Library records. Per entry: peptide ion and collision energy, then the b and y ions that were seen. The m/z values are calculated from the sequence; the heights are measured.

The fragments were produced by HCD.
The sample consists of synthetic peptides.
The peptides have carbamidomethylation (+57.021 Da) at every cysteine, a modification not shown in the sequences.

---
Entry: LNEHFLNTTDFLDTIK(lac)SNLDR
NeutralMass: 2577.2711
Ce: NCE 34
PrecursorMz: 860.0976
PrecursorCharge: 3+
mz: [175.119,228.134,290.146,321.156,357.177,402.714,403.230,434.719,459.256,485.243,494.236,509.780,517.273,535.767,593.280,604.305,641.304,666.815,723.357,754.388,780.870,804.421,831.394,868.431,917.505,969.479,969.494,1018.553,1070.526,1133.580,1185.553,1246.664,1332.622,1393.732,1445.706,1508.759,1560.733,1661.781,1774.865]
y: [293,44,103,3,13,46,56,13,29,34,98,7,173,5,136,719,202,21,11,201,7,999,17,141,321,73,73,323,42,626,395,146,179,41,52,43,26,14,10]
label: ["y1+","b2+","y2+","b5++","b3+","y6++","y3+","b7++","y7++","b8++","b4+","y8++","y4+","b9++","b10++","y5+","b5+","b11++","b12++","b6+","b13++","y6+","b14++","b7+","y7+","b8+","y16++","y8+","b9+","y9+","b10+","y10+","b11+","y11+","b12+","y12+","b13+","b14+","b15+"]

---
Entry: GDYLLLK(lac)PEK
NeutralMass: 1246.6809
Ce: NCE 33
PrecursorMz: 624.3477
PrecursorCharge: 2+
mz: [147.113,173.056,276.155,336.119,373.208,449.203,573.324,686.408,799.492,912.576]
y: [999,34,51,315,808,75,235,163,242,46]
label: ["y1+","b2+","y2+","b3+","y3+","b4+","y4+","y5+","y6+","y7+"]

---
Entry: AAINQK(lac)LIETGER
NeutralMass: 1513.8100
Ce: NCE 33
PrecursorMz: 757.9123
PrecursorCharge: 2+
mz: [143.081,175.119,256.166,361.183,370.208,462.231,498.267,573.312,591.273,698.383,704.357,811.467,817.441,1017.557,1145.616,1259.659,1372.743]
y: [136,439,142,196,106,468,86,38,625,84,797,35,999,785,392,537,60]
label: ["b2+","y1+","b3+","y3+","b4+","y4+","b5+","y9++","y5+","b6+","y6+","b7+","y7+","y8+","y9+","y10+","y11+"]

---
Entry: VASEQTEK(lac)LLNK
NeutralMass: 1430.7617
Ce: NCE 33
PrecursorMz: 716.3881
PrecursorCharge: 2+
mz: [147.113,171.113,258.145,261.156,374.240,387.187,487.324,515.246,523.298,687.440,816.483,917.530,945.452,1045.589,1174.631,1261.663,1332.701]
y: [308,606,281,724,468,71,406,49,35,364,466,999,53,448,268,546,192]
label: ["y1+","b2+","b3+","y2+","y3+","b4+","y4+","b5+","y8++","y5+","y6+","y7+","b8+","y8+","y9+","y10+","y11+"]

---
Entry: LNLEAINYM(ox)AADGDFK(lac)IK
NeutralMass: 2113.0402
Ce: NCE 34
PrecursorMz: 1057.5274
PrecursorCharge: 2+
mz: [147.113,228.134,260.197,341.218,460.313,470.261,541.298,607.381,722.408,779.430,894.457,965.494,1036.531,1183.566,1346.630,1460.673]
y: [108,999,127,243,202,89,132,345,33,314,184,165,160,59,56,74]
label: ["y1+","b2+","y2+","b3+","y3+","b4+","b5+","y4+","y5+","y6+","y7+","y8+","y9+","y10+","y11+","y12+"]

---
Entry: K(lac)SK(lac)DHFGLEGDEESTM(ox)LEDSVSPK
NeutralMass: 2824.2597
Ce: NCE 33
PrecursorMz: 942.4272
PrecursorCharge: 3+
mz: [147.113,244.166,331.198,517.298,632.325,679.815,740.357,761.368,874.452,887.426,944.447,1021.487,1057.531,1186.574,1209.567,1487.665]
y: [372,999,664,443,373,448,282,646,490,455,253,314,235,323,280,224]
label: ["y1+","y2+","y3+","y5+","y6+","b11++","b5+","y7+","y8+","b6+","b7+","y9+","b8+","b9+","y11+","b12+"]

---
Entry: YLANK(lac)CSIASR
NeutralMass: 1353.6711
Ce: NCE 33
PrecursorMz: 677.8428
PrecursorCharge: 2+
mz: [175.119,262.151,277.155,333.188,348.192,446.272,462.235,533.304,662.351,1078.531]
y: [271,297,999,536,198,197,87,630,109,42]
label: ["y1+","y2+","b2+","y3+","b3+","y4+","b4+","y5+","b5+","y9+"]

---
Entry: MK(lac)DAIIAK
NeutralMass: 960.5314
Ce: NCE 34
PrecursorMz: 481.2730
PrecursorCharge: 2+
mz: [147.113,218.150,331.234,332.164,415.753,444.318,447.191,515.355,518.228,630.382,631.312,830.498]
y: [999,845,613,378,102,99,365,265,576,913,242,791]
label: ["y1+","y2+","y3+","b2+","y7++","y4+","b3+","y5+","b4+","y6+","b5+","y7+"]

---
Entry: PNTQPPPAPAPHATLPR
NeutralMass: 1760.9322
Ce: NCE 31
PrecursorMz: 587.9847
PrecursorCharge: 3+
mz: [175.119,212.103,272.172,313.151,396.230,480.275,486.303,515.793,538.262,557.341,564.320,603.307,612.846,635.315,661.372,694.399,791.452,803.405,832.947,862.489,959.542,1127.632,1224.685,1321.738]
y: [622,568,62,335,203,310,66,23,60,136,177,6,999,117,578,117,202,103,9,76,216,378,45,9]
label: ["y1+","b2+","y2+","b3+","y7++","y9++","y4+","y10++","b5+","y5+","y11++","b12++","y12++","b6+","y13++","y6+","y7+","b8+","y16++","y8+","y9+","y11+","y12+","y13+"]